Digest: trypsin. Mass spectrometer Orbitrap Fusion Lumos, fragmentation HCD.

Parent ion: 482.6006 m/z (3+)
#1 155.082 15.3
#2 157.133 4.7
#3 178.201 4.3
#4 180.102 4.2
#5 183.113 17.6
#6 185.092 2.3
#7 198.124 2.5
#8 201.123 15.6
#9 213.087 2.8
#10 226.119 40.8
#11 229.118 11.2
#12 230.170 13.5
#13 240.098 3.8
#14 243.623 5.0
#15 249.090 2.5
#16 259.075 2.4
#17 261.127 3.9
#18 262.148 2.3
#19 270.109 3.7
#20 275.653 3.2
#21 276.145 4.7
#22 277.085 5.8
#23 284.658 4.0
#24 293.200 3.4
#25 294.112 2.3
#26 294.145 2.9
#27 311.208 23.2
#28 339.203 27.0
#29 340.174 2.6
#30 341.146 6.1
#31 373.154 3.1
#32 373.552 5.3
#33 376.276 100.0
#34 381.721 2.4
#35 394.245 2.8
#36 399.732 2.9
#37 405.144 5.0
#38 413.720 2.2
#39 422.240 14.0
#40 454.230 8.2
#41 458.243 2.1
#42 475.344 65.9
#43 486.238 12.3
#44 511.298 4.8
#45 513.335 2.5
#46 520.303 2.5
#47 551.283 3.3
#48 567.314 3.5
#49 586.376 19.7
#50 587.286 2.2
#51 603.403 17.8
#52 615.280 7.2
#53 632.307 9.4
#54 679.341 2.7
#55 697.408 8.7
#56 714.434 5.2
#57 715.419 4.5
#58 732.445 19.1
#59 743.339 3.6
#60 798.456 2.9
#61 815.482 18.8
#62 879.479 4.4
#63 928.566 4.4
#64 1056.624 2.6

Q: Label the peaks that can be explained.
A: 155.082 (int PG), 185.092 (int DP-28), 201.123 (a2), 213.087 (int DP), 226.119 (int PGA), 229.118 (b2), 230.170 (tag ion), 249.090 (int M(ox)E-28), 259.075 (int M(ox)E-18), 261.127 (int IM(ox)), 270.109 (int DPG), 277.085 (int M(ox)E), 339.203 (int PGAI), 341.146 (int DPGA), 376.276 (y1), 405.144 (int M(ox)EQ), 454.230 (b5), 475.344 (y2), 486.238 (int PGAIM(ox)), 567.314 (b6), 586.376 (y3-17), 603.403 (y3), 615.280 (int PGAIM(ox)E), 714.434 (y4-18), 715.419 (y4-17), 732.445 (y4), 815.482 (y5-64), 879.479 (y5), 928.566 (y6-64), 1056.624 (y8-64)

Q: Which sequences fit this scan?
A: LDPGAIM(ox)EQVK(tmt)
Assignment confidence: secure, 99%

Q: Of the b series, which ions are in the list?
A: b2, b5 and b6.

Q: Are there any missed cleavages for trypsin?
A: None were missed.